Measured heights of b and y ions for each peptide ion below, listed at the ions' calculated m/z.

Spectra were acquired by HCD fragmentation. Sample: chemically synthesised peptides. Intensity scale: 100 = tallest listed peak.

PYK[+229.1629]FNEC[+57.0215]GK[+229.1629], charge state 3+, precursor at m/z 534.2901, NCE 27
261.123	14	b2
297.168	20	y3²⁺
309.694	31	b3²⁺
376.276	39	y1
383.228	24	b4²⁺
433.297	76	y2
440.250	27	b5²⁺
504.771	51	b6²⁺
584.787	14	b7²⁺
593.328	100	y3
618.381	20	b3
670.873	38	y7²⁺
722.370	49	y4
752.405	20	y8²⁺
765.450	8	b4
836.413	16	y5
983.482	6	y6

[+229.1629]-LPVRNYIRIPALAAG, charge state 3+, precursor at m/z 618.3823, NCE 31
147.076	100	y2
218.114	22	y3
343.254	81	b1
348.242	84	b4²⁺
405.263	34	b5²⁺
499.287	16	y6
539.375	9	b3
543.337	19	b7²⁺
612.372	69	y7
621.388	53	b8²⁺
677.930	12	b9²⁺
755.946	81	y14²⁺
818.517	53	b12²⁺
854.035	72	b13²⁺
1044.620	9	y10
1158.663	25	y11

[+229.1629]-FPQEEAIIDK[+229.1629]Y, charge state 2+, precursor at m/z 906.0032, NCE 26
377.239	100	b1
539.339	81	y2
602.350	3	b3
654.366	16	y3
717.888	35	y10²⁺
731.393	13	b4
767.450	23	y4
815.466	39	b10²⁺
860.435	13	b5
880.534	10	y5
931.472	10	b6
951.571	16	y6
1044.556	13	b7
1080.614	13	y7
1157.640	10	b8
1209.656	10	y8
1272.667	52	b9
1434.768	94	y10

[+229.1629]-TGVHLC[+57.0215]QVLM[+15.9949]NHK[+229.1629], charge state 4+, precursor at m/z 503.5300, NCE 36
257.171	25	y2²⁺
312.687	64	b4²⁺
314.192	8	y3²⁺
331.218	3	b1
369.229	12	b5²⁺
376.276	64	y1
387.710	4	y4²⁺
388.239	15	b2
425.556	1	y8³⁺
444.252	5	y5²⁺
449.244	23	b6²⁺
487.308	100	b3
493.786	4	y6²⁺
508.937	2	y10³⁺
513.274	50	b7²⁺
513.335	15	y2
557.816	2	y7²⁺
562.808	42	b8²⁺
619.350	19	b9²⁺
624.367	34	b4
627.378	20	y3
637.831	10	y8²⁺
692.868	3	b10²⁺
694.373	7	y9²⁺
737.451	8	b5
774.413	4	y4
887.497	4	y5
897.481	4	b6
986.565	1	y6
1025.540	1	b7
1124.608	1	b8

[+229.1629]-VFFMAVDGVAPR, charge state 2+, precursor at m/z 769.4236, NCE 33
175.119	5	y1
272.172	9	y2
329.239	43	b1
343.209	4	y3
442.277	1	y4
476.307	19	b2
499.299	100	y5
614.326	4	y6
623.375	16	b3
713.394	4	y7
754.416	13	b4
784.431	10	y8
825.453	15	b5
915.472	10	y9
924.521	6	b6
1039.548	33	b7
1062.540	12	y10
1096.570	10	b8
1195.638	7	b9
1209.609	29	y11
1266.675	6	b10

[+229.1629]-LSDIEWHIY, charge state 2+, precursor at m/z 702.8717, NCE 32
295.165	4	y2
343.254	3	b1
430.286	1	b2
432.224	11	y3
545.313	20	b3
555.793	85	b7²⁺
612.335	17	b8²⁺
618.303	4	y4
658.397	11	b4
787.440	88	b5
860.430	1	y6
973.519	100	b6
1110.578	5	b7

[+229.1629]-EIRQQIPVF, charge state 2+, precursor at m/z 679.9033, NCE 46
166.086	15	y1
265.155	17	y2
359.213	100	b1
362.207	14	y3
378.732	41	b4²⁺
442.761	89	b5²⁺
472.297	80	b2
499.303	11	b6²⁺
547.830	12	b7²⁺
628.398	65	b3
756.457	71	b4
884.515	45	b5
997.599	8	b6
1000.594	20	y8

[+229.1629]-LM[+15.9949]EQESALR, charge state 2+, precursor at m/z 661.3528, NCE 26
175.119	100	y1
288.203	5	y2
343.254	49	b1
359.240	6	y3
446.272	94	y4
490.290	12	b2
575.315	8	y5
619.332	32	b3
703.373	48	y6
747.391	12	b4
832.416	13	y7
876.433	62	b5
963.465	13	b6
979.451	26	y8
1034.503	40	b7
1147.587	45	b8